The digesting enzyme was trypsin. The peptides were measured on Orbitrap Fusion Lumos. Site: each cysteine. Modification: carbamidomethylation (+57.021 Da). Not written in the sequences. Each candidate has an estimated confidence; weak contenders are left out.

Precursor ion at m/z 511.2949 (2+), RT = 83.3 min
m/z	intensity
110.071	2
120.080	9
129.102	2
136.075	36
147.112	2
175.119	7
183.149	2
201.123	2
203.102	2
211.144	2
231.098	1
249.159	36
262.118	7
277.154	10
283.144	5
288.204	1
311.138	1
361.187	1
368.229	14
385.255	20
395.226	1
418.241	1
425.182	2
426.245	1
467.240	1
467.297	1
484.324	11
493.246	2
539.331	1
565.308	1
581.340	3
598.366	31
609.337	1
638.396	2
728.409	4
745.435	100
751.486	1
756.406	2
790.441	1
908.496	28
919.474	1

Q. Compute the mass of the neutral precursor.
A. Multiplying (m/z − 1.00728) by 2 gives a neutral mass of 1020.575 Da.

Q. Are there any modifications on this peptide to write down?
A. None.

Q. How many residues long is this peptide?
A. It has 8 residues.

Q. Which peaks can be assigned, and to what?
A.
* 120.080 = imm(F)
* 136.075 = imm(Y)
* 175.119 = y1
* 183.149 = int. PL-CO
* 211.144 = int. PL
* 249.159 = a2
* 262.118 = int. FN
* 277.154 = b2
* 283.144 = int. YF-CO
* 288.204 = y2
* 311.138 = int. YF
* 361.187 = int. FNV
* 368.229 = y3-NH3
* 385.255 = y3
* 425.182 = int. YFN
* 467.297 = y4-NH3
* 484.324 = y4
* 581.340 = y5-NH3
* 598.366 = y5
* 728.409 = y6-NH3
* 745.435 = y6
* 908.496 = y7

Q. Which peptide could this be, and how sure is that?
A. LYFNVPLR - 0.99

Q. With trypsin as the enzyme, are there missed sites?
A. None.

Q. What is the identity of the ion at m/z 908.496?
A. The peak at m/z 908.496 comes from y7, that is, the last 7 residues (YFNVPLR), charge 1+.

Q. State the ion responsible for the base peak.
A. The peak at m/z 745.435 belongs to y6, i.e. the last 6 residues (FNVPLR), charge 1+.

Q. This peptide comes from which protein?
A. Uncharacterized protein (g.22145, A0A1B6GCI3, Cuerna arida), residues 856 to 863.